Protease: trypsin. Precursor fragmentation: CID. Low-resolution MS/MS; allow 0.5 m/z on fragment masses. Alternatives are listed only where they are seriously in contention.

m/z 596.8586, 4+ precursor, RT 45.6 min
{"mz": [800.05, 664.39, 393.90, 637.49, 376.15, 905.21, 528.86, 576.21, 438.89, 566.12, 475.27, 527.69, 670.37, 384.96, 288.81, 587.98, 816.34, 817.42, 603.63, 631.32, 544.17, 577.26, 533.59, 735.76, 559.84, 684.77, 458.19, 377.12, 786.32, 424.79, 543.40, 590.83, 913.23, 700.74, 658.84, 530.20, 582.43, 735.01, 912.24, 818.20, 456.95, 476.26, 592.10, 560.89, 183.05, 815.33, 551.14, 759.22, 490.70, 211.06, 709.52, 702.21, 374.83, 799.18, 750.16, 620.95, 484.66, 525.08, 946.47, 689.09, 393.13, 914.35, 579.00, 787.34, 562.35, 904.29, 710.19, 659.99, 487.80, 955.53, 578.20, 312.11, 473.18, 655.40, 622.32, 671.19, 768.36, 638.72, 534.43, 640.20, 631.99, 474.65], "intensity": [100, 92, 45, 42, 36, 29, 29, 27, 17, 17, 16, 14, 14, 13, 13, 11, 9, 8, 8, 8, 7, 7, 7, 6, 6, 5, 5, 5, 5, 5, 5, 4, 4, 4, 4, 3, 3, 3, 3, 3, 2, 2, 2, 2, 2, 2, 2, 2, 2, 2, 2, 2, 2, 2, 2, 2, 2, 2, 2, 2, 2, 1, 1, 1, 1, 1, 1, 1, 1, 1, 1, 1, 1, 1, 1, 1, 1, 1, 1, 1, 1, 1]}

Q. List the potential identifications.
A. [TMT6plex]-GLNGQK[TMT6plex]PSGATEPITVK[TMT6plex]
ID confidence: 99%
Other contenders: none

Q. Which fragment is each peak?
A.
288.81	y3(2+)
376.15	y1
377.12	y1 13C
393.90	y5(2+)
475.27	y2
476.26	y2 13C
528.86	b6(2+)
544.17	y8(2+)
576.21	y3
664.39	y11(2+)
684.77	b10(2+)
786.32	y5
787.34	y5 13C
800.05	b12(2+)
905.21	b14(2+)

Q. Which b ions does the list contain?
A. b6, b10, b12 and b14.

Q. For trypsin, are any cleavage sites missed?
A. No site was missed.

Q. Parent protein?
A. ELAV-like protein 4 (Elavl4, Q61701), residues 197 to 213.

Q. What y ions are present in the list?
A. y1, y2, y3, y5, y8 and y11.